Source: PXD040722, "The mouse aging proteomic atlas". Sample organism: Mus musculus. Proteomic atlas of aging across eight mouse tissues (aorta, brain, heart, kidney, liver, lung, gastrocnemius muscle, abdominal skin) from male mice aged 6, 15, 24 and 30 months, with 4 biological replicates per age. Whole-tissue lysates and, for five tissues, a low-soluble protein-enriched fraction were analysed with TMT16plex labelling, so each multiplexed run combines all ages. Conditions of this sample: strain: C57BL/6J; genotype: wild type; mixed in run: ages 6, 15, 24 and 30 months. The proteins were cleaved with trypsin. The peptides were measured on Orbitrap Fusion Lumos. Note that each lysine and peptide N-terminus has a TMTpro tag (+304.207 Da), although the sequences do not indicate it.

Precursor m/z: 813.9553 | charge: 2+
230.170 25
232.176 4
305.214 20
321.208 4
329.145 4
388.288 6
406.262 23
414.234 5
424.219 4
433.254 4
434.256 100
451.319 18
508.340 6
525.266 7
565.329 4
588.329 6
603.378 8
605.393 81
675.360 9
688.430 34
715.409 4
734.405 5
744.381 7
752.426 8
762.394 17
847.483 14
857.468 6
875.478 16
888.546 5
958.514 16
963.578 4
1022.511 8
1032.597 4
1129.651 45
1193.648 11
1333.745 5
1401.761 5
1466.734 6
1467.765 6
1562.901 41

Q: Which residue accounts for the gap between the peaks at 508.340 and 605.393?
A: Gap: 97.053 | Match: proline (P) | Residue mass: 97.053

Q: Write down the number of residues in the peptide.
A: Its length is 10 residues.

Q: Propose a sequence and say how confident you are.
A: EPGSSIM[+15.9949]PGK
Confidence in the match: 0.99

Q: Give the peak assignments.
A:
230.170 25 ?
232.176 4 ?
305.214 20 cleaved tag
321.208 4 ?
329.145 4 int PGSS
388.288 6 ?
406.262 23 a1
414.234 5 ?
424.219 4 ?
433.254 4 ?
434.256 100 b1
451.319 18 y1
508.340 6 y2
525.266 7 ?
565.329 4 ?
588.329 6 b3
603.378 8 ?
605.393 81 y3
675.360 9 b4
688.430 34 y4-CH4SO
715.409 4 ?
734.405 5 ?
744.381 7 b5-H2O
752.426 8 y4
762.394 17 b5
847.483 14 a6
857.468 6 b6-H2O
875.478 16 b6
888.546 5 y6-CH4SO
958.514 16 b7-CH4SO
963.578 4 ?
1022.511 8 b7
1032.597 4 y8-CH4SO
1129.651 45 y9-CH4SO
1193.648 11 y9
1333.745 5 ?
1401.761 5 ?
1466.734 6 ?
1467.765 6 ?
1562.901 41 ?

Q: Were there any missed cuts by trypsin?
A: It has none.

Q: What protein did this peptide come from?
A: Fumarate hydratase, mitochondrial (Fh, P97807), residues 359 to 368.